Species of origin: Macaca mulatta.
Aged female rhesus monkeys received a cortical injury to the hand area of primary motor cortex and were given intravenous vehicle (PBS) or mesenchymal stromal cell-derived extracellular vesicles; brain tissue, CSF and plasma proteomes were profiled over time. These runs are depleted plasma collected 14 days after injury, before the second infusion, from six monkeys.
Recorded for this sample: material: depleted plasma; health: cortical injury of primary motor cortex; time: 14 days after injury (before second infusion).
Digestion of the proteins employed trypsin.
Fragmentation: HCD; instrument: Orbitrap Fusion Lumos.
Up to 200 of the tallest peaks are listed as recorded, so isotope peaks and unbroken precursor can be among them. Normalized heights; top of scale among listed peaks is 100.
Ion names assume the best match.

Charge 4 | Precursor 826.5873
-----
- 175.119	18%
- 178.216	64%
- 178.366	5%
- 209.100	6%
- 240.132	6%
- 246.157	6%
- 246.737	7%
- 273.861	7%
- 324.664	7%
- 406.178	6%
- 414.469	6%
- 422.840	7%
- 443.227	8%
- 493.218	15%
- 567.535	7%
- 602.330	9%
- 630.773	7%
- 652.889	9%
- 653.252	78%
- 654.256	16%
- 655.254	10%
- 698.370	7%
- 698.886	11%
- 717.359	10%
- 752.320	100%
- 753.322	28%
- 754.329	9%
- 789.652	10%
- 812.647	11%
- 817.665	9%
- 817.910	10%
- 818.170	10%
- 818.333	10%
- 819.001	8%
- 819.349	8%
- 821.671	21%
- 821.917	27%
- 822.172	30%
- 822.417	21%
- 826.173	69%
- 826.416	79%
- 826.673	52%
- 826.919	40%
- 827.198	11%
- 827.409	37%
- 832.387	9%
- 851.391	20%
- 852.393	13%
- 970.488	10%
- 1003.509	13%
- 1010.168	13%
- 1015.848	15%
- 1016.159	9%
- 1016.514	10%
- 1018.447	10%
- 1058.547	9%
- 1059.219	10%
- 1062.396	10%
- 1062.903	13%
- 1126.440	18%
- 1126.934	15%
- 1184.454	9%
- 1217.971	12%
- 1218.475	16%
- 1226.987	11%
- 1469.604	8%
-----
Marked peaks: y1 175.12, y2 246.16, y4 493.22, y5 653.25, y6 752.32, y7 851.39, b5 602.33, b6 717.36, b7 832.39, b9 1018.45, b17²⁺ 1062.40, b18²⁺ 1126.44, b20²⁺ 1226.99, b20³⁺ 818.33, b20-H2O²⁺ 1217.97, y5+i 654.26, y5+2i 655.25, y6+i 753.32, y6+2i 754.33, y7+i 852.39, b17²⁺+i 1062.90, b18²⁺+i 1126.93, b20-H2O²⁺+i 1218.48
Leading candidate: KLC[Carbamidomethyl]SLDN[Deamidated]GEC[Carbamidomethyl]DQFC[Carbamidomethyl]HEEQNSVVC[Carbamidomethyl]SC[Carbamidomethyl]AR
Match confidence: 0.90
Close rivals: -
Modifications: carbamidomethylation on C3, deamidation on N7, carbamidomethylation on C10, carbamidomethylation on C14, carbamidomethylation on C23 and carbamidomethylation on C25; Chemical formula: C129H203N41O51S5; Precursor error: +1.4 ppm; Matched intensity: 39%; Bonds covered: 12 of 26; Observed mass: 3302.320 Da